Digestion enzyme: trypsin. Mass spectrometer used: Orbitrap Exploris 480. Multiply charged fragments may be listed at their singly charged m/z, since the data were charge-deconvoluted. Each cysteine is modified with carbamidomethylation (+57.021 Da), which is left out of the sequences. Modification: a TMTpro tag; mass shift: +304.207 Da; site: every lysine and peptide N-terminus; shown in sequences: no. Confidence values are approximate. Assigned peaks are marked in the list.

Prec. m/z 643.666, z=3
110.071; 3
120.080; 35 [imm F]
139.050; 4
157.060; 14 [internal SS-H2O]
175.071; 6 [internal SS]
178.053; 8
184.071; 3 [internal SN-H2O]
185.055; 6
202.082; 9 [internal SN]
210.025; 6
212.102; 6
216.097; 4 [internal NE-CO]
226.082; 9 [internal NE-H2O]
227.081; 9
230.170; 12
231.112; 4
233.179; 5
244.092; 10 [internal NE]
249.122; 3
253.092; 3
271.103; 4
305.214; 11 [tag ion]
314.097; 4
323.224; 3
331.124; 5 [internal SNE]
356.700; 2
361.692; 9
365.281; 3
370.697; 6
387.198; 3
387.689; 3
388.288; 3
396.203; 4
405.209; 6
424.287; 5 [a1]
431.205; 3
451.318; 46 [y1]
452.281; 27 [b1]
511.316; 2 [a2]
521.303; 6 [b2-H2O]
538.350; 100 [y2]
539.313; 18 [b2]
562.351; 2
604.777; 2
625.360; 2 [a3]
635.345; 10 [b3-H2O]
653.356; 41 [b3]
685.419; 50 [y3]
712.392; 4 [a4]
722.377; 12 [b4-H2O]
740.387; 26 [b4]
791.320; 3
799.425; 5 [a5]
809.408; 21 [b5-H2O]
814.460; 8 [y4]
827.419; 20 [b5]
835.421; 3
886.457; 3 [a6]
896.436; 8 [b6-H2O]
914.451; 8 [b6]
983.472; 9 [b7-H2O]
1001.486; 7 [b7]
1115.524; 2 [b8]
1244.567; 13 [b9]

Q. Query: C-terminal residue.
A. The residue is lysine (K).

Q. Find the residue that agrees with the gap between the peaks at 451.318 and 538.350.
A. Here the gap is 87.032, a match for serine (S) with its residue mass of 87.032.

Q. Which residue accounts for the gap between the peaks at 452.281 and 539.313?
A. They sit 87.032 apart, and that matches serine (S) (residue mass 87.032).

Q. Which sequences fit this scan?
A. FSNSSSSNEFSK
Estimated confidence: 99%